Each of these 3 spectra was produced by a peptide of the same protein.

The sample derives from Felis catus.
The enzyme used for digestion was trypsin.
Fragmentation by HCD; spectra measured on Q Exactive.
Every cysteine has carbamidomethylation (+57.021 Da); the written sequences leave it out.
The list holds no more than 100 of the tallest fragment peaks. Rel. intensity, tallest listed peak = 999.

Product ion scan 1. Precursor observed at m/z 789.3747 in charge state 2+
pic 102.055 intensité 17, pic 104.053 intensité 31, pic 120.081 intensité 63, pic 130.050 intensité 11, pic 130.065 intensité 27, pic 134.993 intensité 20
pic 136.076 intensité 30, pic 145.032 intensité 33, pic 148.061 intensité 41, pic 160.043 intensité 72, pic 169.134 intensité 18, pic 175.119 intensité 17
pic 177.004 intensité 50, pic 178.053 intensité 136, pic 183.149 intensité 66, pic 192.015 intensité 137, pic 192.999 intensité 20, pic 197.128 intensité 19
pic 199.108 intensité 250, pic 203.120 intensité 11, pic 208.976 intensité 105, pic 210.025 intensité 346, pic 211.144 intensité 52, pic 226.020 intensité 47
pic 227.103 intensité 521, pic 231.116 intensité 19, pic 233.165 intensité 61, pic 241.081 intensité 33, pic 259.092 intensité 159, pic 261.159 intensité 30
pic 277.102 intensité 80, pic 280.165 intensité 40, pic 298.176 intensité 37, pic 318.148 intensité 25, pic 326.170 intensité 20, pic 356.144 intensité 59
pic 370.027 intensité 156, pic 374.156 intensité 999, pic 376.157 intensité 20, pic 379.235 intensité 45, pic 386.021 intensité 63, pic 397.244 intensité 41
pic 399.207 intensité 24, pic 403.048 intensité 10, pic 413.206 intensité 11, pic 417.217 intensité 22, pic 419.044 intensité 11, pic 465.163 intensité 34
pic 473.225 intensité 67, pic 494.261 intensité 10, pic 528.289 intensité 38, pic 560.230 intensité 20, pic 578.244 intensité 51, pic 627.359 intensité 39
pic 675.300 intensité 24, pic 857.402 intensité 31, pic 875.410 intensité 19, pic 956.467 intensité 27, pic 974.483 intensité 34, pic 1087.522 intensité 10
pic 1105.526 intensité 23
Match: LFDSDPISVMVPEE
Match confidence: 99%
Lower-ranked matches: -
Matched peaks:
148.061: y1+
277.102: y2+
374.156: y3+
473.225: y4+
261.159: b2+
578.244: b5+
675.300: b6+
875.410: b8+
974.483: b9+
1105.526: b10+
130.050: y1-H2O+
259.092: y2-H2O+
356.144: y3-H2O+
560.230: b5-H2O+
857.402: b8-H2O+
956.467: b9-H2O+
1087.522: b10-H2O+
233.165: a2+
169.134: internal-VP-CO
183.149: internal-PI-CO
197.128: internal-VP
199.108: internal-PE-CO
203.120: internal-VM-CO
211.144: internal-PI
227.103: internal-PE
231.116: internal-VM
280.165: internal-PIS-H2O
298.176: internal-PIS
318.148: internal-SVM
326.170: internal-DPI
397.244: internal-PISV
413.206: internal-SDPI
417.217: internal-SVMV
465.163: internal-FDSD
102.055: imm. E
104.053: imm. M
120.081: imm. F

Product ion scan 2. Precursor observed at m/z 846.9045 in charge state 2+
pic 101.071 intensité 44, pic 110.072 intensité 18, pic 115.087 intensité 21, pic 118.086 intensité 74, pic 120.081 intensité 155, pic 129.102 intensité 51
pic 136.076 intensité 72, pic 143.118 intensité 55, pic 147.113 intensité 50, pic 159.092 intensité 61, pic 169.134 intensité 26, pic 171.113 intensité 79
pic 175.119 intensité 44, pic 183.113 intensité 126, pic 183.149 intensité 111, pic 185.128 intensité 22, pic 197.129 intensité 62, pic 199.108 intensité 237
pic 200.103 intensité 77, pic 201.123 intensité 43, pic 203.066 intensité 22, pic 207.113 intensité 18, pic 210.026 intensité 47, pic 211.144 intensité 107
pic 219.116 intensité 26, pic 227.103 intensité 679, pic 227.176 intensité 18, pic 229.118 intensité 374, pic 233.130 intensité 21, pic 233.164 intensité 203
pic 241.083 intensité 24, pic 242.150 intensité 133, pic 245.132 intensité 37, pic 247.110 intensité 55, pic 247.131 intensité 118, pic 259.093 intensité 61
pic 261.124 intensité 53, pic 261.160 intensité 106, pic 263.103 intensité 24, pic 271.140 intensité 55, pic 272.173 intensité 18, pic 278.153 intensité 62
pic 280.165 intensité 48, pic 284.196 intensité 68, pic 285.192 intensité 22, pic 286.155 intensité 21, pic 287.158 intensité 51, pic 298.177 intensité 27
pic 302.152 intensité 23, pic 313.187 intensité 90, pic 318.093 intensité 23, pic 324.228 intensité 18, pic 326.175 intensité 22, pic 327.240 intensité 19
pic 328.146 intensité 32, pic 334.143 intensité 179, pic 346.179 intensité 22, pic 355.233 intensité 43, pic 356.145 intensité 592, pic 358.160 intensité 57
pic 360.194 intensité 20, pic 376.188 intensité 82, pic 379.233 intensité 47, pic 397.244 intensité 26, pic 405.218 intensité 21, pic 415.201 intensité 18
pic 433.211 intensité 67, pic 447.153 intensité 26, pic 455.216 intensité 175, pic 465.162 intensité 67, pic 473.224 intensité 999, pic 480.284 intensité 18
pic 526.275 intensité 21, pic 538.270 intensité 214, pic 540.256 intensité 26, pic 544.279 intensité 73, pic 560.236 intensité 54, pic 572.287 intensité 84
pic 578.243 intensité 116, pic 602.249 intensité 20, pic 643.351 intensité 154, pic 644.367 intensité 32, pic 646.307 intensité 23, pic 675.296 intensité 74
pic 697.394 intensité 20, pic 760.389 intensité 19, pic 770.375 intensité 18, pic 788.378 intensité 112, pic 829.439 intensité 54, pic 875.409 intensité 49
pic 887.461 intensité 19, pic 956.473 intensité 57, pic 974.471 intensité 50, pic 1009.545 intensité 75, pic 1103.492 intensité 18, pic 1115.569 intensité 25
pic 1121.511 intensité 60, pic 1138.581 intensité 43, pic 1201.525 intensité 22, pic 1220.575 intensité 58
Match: LFDSDPISVM(ox)VPEEV
Match confidence: 99%
Lower-ranked matches: -
Matched peaks:
118.086: y1+
247.131: y2+
473.224: y4+
572.287: y5+
1115.569: y10+
261.160: b2+
376.188: b3+
578.243: b5+
675.296: b6+
788.378: b7+
875.409: b8+
974.471: b9+
1121.511: b10+
1220.575: b11+
229.118: y2-H2O+
358.160: y3-H2O+
455.216: y4-H2O+
560.236: b5-H2O+
770.375: b7-H2O+
956.473: b9-H2O+
1103.492: b10-H2O+
233.164: a2+
760.389: a7+
280.165: internal-PIS-H2O
298.177: internal-PIS
318.093: internal-DSD
334.143: internal-SVM(ox)
346.179: internal-VM(ox)V
356.145: internal-PEE
397.244: internal-PISV
433.211: internal-SVM(ox)V
465.162: internal-FDSD
544.279: internal-PISVM(ox)
120.081: imm. F

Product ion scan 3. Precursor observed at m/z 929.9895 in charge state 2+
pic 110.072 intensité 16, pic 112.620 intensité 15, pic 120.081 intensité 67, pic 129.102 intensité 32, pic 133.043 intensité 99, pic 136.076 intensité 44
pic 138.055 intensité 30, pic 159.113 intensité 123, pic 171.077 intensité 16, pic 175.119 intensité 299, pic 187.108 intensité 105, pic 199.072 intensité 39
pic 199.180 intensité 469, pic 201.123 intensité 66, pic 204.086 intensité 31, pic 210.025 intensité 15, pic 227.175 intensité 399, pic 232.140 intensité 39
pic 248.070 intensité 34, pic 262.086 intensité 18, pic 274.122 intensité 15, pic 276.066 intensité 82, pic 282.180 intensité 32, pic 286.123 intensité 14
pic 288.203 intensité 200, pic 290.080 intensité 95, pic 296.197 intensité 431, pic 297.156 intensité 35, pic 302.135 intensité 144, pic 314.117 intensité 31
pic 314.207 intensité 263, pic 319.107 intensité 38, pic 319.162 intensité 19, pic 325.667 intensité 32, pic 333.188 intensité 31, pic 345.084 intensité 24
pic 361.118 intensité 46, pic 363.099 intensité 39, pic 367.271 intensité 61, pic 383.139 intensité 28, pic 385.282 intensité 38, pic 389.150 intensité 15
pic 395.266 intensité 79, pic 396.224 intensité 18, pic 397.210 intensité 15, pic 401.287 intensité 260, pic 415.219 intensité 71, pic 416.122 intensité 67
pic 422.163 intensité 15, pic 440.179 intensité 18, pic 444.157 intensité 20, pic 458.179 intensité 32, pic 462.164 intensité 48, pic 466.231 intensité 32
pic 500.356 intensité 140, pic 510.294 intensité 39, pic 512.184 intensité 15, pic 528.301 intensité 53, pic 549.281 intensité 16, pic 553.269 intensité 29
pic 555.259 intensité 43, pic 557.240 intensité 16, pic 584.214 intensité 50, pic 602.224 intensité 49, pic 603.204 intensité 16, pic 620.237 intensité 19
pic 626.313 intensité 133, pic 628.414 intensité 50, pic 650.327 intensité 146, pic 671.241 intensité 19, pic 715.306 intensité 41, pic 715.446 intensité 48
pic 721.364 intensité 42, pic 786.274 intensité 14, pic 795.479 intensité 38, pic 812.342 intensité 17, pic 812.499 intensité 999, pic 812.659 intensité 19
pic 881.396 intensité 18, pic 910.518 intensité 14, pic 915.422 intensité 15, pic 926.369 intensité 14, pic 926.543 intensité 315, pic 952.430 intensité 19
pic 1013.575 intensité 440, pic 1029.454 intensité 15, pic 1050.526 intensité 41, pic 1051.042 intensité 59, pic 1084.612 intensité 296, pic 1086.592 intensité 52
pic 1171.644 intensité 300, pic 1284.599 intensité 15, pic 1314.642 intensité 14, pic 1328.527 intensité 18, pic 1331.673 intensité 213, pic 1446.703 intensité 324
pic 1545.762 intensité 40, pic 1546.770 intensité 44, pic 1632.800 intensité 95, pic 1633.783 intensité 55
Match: ILSVDCSASNPSQVLLR
Match confidence: 99%
Lower-ranked matches: -
Matched peaks:
175.119: y1+
288.203: y2+
401.287: y3+
500.356: y4+
628.414: y5+
715.446: y6+
812.499: y7+
926.543: y8+
1013.575: y9+
1084.612: y10+
1171.644: y11+
1331.673: y12+
1446.703: y13+
1545.762: y14+
1632.800: y15+
227.175: b2+
314.207: b3+
528.301: b5+
795.479: y7-NH3+
1314.642: y12-NH3+
296.197: b3-H2O+
395.266: b4-H2O+
510.294: b5-H2O+
915.422: b9-H2O+
199.180: a2+
159.113: internal-SV-CO
187.108: internal-SV
201.123: internal-LS
248.070: internal-CS
276.066: internal-DC
302.135: internal-SVD
319.107: internal-CSA
345.084: internal-DCS-H2O
363.099: internal-DCS
415.219: internal-LSVD
462.164: internal-SVDC
133.043: imm. C(cam)
1546.770: y14+ M+1

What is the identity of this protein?
Clusterin (CLU, A0ABI7ZKA1).

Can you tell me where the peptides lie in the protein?
ILSVDCSASNPSQVLLR (317-333), LFDSDPISVMVPEE (418-431), LFDSDPISVMVPEEV (418-432).

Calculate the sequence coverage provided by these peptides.
Coverage by residue: 32 of 458 (7%).